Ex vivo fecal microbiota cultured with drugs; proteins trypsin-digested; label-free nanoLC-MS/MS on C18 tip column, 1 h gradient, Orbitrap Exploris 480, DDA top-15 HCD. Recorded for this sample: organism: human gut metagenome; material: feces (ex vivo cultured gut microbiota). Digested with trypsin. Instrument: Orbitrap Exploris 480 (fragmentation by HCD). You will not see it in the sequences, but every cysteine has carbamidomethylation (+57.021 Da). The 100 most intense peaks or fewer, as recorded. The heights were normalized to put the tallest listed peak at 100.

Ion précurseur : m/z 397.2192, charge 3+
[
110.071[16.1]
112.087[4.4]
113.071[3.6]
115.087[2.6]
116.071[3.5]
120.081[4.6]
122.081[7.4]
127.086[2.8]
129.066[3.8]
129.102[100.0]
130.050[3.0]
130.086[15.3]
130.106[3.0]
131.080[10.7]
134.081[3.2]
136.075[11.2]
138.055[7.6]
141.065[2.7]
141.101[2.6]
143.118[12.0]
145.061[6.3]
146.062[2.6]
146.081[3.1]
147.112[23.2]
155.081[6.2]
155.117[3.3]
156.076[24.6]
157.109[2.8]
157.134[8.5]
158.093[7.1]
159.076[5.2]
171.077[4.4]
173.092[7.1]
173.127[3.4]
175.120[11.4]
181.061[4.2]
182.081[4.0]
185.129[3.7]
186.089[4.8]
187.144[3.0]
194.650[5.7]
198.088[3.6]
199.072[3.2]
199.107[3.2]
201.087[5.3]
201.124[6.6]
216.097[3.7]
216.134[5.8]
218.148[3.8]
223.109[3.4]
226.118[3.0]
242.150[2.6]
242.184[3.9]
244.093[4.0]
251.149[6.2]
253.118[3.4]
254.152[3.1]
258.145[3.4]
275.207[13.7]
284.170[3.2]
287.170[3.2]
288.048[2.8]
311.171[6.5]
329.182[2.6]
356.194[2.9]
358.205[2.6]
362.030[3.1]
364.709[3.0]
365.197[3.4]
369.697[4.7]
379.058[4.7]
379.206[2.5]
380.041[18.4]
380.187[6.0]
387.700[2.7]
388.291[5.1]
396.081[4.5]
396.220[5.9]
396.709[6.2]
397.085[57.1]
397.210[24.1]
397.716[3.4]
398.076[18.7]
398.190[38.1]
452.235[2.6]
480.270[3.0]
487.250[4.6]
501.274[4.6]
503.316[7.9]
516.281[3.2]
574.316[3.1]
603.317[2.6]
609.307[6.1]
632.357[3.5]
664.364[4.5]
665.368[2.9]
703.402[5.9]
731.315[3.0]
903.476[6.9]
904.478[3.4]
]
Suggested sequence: ASKAEAEDIKK - 99%
Calculated monoisotopic mass: 1188.6350 Da
Precursor error: +0.6 ppm
Bonds covered: 9 of 10
Precursor neutral mass: 1188.636 Da
Order taken from the database: A1-S2
Peak annotations:
129.102: y1-H2O
130.086: y1-NH3
130.106: y1-H2O 13C
131.080: a2
141.065: b2-H2O
147.112: y1
159.076: b2
194.650: y3(2+)
275.207: y2
287.170: b3
311.171: KAE-H2O internal
329.182: KAE internal
358.205: b4
388.291: y3
452.235: y8(2+)
487.250: b5
503.316: y4
516.281: y9(2+)
632.357: y5
703.402: y6
903.476: y8
904.478: y8 13C